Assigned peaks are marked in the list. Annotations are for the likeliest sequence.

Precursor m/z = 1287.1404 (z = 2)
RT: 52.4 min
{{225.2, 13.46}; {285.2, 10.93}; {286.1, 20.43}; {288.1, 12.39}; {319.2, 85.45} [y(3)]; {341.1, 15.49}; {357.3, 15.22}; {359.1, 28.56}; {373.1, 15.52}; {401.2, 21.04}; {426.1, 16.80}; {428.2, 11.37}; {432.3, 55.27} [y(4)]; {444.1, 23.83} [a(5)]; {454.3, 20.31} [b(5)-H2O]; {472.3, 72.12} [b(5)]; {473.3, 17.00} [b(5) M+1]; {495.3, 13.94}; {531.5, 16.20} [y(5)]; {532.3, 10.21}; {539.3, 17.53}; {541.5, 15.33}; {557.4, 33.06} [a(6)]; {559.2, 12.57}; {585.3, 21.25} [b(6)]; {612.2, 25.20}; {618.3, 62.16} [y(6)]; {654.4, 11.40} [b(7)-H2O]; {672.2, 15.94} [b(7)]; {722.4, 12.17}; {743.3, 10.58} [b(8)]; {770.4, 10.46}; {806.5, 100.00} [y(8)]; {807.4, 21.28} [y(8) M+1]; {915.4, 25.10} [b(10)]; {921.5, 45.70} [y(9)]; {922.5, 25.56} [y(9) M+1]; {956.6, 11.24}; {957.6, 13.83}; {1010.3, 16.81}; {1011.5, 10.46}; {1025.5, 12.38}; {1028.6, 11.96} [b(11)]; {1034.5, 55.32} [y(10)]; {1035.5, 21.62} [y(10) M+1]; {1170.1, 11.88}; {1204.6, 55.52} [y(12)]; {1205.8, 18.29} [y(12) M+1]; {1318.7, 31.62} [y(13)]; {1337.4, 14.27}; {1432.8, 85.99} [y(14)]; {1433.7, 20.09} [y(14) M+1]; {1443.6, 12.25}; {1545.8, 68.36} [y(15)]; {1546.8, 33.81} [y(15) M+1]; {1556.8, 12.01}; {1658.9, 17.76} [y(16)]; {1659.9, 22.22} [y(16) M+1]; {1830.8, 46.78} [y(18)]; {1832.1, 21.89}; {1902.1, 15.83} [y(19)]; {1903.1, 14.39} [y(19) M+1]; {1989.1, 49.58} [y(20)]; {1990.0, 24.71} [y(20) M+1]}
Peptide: AIDDGISAGDILNNGLLDGMSVIGDK, 99%
PTMs: none | Calculated monoisotopic mass: 2572.2690 Da | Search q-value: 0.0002 | Protein match: Methionine synthase B12-binding module cap domain protein (Ccel_3199, B8I0G3) | Precursor neutral mass: 2572.266 Da | Order not shown by the fragments: A1-G5, G9-D10, G15-L16, G19-M20, G24-K26

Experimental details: Recorded for this sample: organism: Ruminiclostridium cellulolyticum + Desulfovibrio vulgaris + Methanospirillum hungatei + Methanosaeta concilii; strain: H10 + Hildenborough + JF-1 + GP6; material: cells (quad-culture cell pellet); medium: modified VM medium with 10 g/L cellulose. The peptides result from digestion with trypsin. Precursors were fragmented using HCD; instrument: LTQ Orbitrap Elite. The fragment scans are low resolution (about ±0.5 m/z).